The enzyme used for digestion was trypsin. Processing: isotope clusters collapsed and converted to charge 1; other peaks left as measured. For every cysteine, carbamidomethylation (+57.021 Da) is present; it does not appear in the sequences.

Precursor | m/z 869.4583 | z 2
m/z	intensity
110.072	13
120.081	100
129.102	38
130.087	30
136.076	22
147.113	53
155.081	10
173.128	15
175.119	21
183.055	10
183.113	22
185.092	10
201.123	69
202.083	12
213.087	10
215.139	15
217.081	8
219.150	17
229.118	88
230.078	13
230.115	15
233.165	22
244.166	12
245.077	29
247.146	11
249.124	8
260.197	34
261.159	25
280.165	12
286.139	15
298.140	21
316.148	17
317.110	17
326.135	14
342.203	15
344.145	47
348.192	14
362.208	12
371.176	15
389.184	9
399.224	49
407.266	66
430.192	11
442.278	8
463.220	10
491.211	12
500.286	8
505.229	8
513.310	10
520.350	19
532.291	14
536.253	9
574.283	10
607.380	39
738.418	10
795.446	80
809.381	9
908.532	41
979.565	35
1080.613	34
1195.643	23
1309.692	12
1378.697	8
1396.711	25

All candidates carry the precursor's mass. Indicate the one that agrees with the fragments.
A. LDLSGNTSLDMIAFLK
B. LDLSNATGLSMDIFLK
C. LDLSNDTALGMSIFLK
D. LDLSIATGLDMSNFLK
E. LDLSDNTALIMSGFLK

Best fit: C
How many b and y ions does each candidate match? 7 for A, 9 for B, 15 for C, 7 for D and 11 for E.

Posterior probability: 99%
Peak identities: F immonium at 120.081, b2+ at 229.118, y7+ at 795.446, a2+ at 201.123, y3+ at 407.266, y1+ at 147.113, y8+ at 908.532, y5+ at 607.380, y1-H2O+ at 129.102, y9+ at 979.565, y10+ at 1080.613, y2+ at 260.197, y1-NH3+ at 130.087, y13+ at 1396.711, int(IF) at 261.159, y11+ at 1195.643, int(IF-CO) at 233.165, int(DLS-H2O) at 298.140, y4+ at 520.350, int(SND) at 317.110, int(DLS) at 316.148, b3+ at 342.203, int(SIF) at 348.192, int(ND) at 230.078, y12+ at 1309.692, int(SN) at 202.083, int(DLSN) at 430.192, y6+ at 738.418, int(LGMS) at 389.184, y13-H2O+ at 1378.697, int(DT) at 217.081